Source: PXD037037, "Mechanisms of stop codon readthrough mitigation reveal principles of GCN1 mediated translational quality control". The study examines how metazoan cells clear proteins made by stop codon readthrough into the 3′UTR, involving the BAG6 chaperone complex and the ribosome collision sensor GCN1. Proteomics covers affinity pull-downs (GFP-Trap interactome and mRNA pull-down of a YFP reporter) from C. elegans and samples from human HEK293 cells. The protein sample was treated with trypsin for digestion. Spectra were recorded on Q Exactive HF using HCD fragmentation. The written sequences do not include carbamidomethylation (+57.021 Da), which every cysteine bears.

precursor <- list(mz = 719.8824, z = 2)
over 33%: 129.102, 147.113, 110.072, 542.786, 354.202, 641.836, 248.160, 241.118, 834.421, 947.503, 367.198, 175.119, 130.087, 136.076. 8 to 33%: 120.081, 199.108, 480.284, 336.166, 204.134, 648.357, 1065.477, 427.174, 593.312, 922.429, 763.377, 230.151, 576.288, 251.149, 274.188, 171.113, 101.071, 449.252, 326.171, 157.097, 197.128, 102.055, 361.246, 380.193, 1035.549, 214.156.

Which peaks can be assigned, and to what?
147.113: y_1 +K
248.160: y_2 +T
361.246: y_3 +I
648.357: y_6 +GTE
763.377: y_7 +D
834.421: y_8 +A
947.503: y_9 +L
542.786: y_10^2 +H
593.312: y_11^2 +T
641.836: y_12^2 +P
157.097: b_2 +GV
130.087: y_1-NH3
230.151: y_2-H2O
129.102: a_2
171.113: int(PT-CO)
197.128: int(VP)
199.108: int(PT)
251.149: int(HL)
336.166: int(PTH)
449.252: int(PTHL)
102.055: E immonium
110.072: H immonium

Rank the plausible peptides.
GVPTHLADGTEITK [0.99]

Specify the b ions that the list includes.
b2.

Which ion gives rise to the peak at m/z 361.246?
What appears at m/z 361.246 is y_3, namely the last 3 residues (ITK), charge 1+.

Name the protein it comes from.
Cysteine--tRNA ligase, cytoplasmic (cars-1, O76618, Caenorhabditis elegans), residues 877 to 890.